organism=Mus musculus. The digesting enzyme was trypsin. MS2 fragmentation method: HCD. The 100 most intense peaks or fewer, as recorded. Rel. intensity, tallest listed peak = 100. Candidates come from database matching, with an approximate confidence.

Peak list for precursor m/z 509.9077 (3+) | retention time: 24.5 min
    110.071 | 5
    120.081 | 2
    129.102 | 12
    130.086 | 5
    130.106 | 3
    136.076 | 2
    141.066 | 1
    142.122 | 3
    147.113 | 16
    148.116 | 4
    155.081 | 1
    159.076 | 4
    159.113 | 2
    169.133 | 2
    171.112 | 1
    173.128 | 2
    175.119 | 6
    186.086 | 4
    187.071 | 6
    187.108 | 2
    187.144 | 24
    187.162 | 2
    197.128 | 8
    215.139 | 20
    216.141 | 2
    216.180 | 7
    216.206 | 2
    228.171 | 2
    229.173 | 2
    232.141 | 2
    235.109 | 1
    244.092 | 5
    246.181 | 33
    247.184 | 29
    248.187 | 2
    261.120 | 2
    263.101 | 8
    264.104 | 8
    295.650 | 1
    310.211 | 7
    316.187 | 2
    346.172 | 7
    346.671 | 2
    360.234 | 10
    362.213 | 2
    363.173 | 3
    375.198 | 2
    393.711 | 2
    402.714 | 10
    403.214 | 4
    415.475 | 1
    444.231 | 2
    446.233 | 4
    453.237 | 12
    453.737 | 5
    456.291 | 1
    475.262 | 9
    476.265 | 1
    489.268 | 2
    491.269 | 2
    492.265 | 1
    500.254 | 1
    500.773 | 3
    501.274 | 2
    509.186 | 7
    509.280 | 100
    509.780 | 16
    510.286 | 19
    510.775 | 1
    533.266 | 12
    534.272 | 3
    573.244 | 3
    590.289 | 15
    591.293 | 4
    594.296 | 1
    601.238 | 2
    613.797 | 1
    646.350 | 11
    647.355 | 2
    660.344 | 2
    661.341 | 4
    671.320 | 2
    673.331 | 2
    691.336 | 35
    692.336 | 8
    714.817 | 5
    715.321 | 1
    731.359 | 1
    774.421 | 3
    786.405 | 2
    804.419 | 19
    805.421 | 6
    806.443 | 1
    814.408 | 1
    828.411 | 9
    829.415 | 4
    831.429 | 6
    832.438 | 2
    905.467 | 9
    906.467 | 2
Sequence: VSDFNHPHYQAGR - 0.90
Mods: none; Elemental formula: C67H94N22O20; Monoisotopic mass: 1526.7015 Da; Explained intensity: 7%; Bonds covered: 8 of 12; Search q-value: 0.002; Protein: Cytosolic non-specific dipeptidase (Cndp2, Q9D1A2); Location: 386-398; Precursor neutral mass: 1526.701 Da
Annotated peaks: 175.119 is y1; 232.141 is y2; 594.296 is y5; 731.359 is y6; 828.411 is y7; 613.797 is y10²⁺; 714.817 is y12²⁺; 187.108 is b2; 159.113 is a2; 110.071 is Imm-H; 120.081 is Imm-F; 136.076 is Imm-Y; 715.321 is y12²⁺ 13C; 829.415 is y7 13C